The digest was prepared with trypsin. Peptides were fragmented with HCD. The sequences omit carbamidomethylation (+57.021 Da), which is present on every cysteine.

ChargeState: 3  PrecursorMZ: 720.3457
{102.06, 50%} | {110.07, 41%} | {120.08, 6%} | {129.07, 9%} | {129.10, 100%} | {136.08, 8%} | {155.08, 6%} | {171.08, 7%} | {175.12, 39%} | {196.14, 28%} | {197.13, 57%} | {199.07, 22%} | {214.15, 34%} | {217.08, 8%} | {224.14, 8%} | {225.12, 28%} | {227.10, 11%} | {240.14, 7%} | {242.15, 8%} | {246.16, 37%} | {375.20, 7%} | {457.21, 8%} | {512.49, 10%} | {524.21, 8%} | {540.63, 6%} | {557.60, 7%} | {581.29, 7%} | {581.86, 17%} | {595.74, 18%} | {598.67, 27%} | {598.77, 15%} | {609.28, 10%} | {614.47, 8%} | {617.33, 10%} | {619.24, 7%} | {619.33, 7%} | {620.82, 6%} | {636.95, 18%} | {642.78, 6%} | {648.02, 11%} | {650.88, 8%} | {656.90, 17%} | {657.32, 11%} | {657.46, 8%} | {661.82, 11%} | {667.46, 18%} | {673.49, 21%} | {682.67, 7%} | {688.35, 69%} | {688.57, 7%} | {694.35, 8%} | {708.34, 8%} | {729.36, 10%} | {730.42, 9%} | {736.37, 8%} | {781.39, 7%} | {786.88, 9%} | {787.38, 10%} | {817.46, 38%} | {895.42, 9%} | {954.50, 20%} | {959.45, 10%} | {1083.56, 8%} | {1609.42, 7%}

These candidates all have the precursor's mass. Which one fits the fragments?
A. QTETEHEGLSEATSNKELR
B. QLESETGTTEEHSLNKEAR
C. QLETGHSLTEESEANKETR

Pick B, QLESETGTTEEHSLNKEAR. Count of matched b and y ions: 1 for A, 13 for B and 3 for C.

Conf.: secure, 99%
Peak annotations: 175.12: y1+, 246.16: y2+, 375.20: y3+, 617.33: y5+, 730.42: y6+, 817.46: y7+, 954.50: y8+, 1083.56: y9+, 657.32: y11++, 736.37: y13++, 786.88: y14++, 959.45: y17++, 242.15: b2+, 224.14: b2-H2O+, 225.12: b2-NH3+, 214.15: a2+, 102.06: Imm-E, 110.07: Imm-H, 787.38: y14++ 13C